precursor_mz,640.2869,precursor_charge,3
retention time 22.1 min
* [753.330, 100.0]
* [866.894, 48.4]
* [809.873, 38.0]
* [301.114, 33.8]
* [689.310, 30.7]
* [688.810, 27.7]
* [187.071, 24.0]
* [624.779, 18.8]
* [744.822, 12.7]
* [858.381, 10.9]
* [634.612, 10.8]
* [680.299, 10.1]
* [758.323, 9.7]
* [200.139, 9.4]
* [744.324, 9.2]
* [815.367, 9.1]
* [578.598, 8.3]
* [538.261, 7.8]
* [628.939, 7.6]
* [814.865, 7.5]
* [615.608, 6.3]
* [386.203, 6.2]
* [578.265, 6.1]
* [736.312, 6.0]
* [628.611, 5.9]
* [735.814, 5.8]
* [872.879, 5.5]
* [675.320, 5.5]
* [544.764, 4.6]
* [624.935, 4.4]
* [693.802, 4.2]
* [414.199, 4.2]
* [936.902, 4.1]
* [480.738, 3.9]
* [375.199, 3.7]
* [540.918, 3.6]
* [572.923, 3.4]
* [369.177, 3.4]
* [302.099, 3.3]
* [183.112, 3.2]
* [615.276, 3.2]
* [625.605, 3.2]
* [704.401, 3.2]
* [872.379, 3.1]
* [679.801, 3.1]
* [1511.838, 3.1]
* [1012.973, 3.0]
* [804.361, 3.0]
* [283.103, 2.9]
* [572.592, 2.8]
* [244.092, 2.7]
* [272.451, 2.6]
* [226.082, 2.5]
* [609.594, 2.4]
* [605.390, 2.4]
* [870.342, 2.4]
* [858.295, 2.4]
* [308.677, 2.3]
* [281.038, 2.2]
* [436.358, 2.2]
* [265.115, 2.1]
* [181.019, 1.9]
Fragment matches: 187.071 (b2) | 226.082 (internal-EN-H2O) | 244.092 (internal-EN) | 283.103 (b3-H2O) | 301.114 (b3) | 375.199 (y3) | 386.203 (a4) | 414.199 (b4) | 480.738 (y7²⁺) | 538.261 (y4) | 544.764 (y8²⁺) | 578.265 (y13³⁺) | 578.598 (y13³⁺ iso1) | 624.779 (y9²⁺) | 634.612 (p-NH3³⁺) | 675.320 (y5) | 679.801 (y10-H2O²⁺) | 680.299 (y10-NH3²⁺) | 688.810 (y10²⁺) | 689.310 (y10²⁺ iso1) | 744.324 (y11-H2O²⁺) | 744.822 (y11-NH3²⁺) | 753.330 (y11²⁺) | 804.361 (y6) | 809.873 (y12²⁺) | 858.381 (y13-NH3²⁺) | 866.894 (y13²⁺)
Best candidate: GENIEQC(cam)QREHYAER (confidence 0.99)
Modifications: carbamidomethylation on C7
Molecular formula: C77H119N27O29S
Theoretical neutral mass: 1917.8388 Da
Error: +0.1 ppm
Intensity explained: 75%
From protein: Endoplasmic reticulum-Golgi intermediate compartment protein (CTHT_0054620, G0SBS5)
Position in protein: 178-192
Protein's organism: Chaetomium thermophilum
Observed mass: 1917.839 Da

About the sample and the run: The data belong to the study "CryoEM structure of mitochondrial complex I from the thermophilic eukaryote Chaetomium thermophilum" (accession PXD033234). The biological source of the sample is Thermochaetoides thermophila. Experimental condition: material: purified mitochondrial complex I. Enzyme used for proteolysis: trypsin. Measured on Orbitrap Fusion Lumos (HCD).